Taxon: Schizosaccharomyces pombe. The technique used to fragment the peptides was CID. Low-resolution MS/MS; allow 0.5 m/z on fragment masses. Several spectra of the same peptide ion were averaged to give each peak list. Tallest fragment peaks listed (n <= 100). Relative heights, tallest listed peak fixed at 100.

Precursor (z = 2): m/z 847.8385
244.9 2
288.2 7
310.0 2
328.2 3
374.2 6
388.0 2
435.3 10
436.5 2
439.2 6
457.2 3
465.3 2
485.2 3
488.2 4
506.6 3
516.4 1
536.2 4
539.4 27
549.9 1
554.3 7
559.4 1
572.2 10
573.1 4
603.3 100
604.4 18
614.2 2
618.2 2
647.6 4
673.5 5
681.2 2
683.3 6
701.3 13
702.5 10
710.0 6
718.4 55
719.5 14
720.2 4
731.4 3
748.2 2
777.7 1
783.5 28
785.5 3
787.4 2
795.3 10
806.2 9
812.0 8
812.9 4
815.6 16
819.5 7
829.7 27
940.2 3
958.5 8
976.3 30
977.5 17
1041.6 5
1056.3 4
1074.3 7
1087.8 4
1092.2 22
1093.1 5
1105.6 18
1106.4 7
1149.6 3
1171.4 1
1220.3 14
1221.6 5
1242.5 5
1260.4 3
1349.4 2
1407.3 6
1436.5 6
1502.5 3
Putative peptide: EESEDEEEDPAM[+15.9949]LR
Confidence: firm, 99%
Runners-up: n/a
PTMs: oxidation on M12 | Elemental formula: C66H103N17O33S | Intensity explained: 61% | Organism: Schizosaccharomyces pombe
Peaks accounted for: y2 288.2 | b3-18 328.2 | y3 435.3 | b4-18 457.2 | b5-18 572.2 | b5-18 isotope 573.1 | y5 603.3 | y5 isotope 604.4 | b6-18 701.3 | y6 718.4 | y6 isotope 719.5 | y13^2+ 783.5 | y8-18 958.5 | y8 976.3 | b9-18 1074.3 | b9 1092.2 | b9 isotope 1093.1 | y9 1105.6 | y9 isotope 1106.4 | b10-18 1171.4 | y10 1220.3 | b11-18 1242.5 | b11 1260.4 | y12 1436.5 | b13-18 1502.5